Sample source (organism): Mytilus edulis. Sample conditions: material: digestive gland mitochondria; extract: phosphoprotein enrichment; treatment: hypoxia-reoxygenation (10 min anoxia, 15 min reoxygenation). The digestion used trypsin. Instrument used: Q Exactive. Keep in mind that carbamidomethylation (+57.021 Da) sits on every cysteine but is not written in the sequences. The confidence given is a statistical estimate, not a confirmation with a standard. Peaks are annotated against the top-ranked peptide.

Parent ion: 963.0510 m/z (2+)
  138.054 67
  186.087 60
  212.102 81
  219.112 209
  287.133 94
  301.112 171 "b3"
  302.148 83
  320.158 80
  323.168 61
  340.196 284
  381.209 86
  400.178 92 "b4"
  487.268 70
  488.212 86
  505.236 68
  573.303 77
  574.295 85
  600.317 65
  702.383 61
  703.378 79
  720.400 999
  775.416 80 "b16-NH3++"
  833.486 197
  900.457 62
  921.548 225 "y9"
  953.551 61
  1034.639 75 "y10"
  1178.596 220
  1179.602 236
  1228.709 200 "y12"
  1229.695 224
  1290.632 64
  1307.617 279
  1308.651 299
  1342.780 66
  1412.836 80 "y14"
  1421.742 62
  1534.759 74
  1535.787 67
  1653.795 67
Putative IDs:
1. GNEVIAIGHLPGAHVTIVK (prob. 0.90)
Mods: none
Calculated mass: 1924.0894 Da
Intensity explained: 17%
Cleavages seen: 6 of 18
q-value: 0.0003
Source protein: EMC1 (MEDL_25036, A0A8S3RR53)
Order taken from the database: G1-E3, A6-I7, G8-H9, P11-K19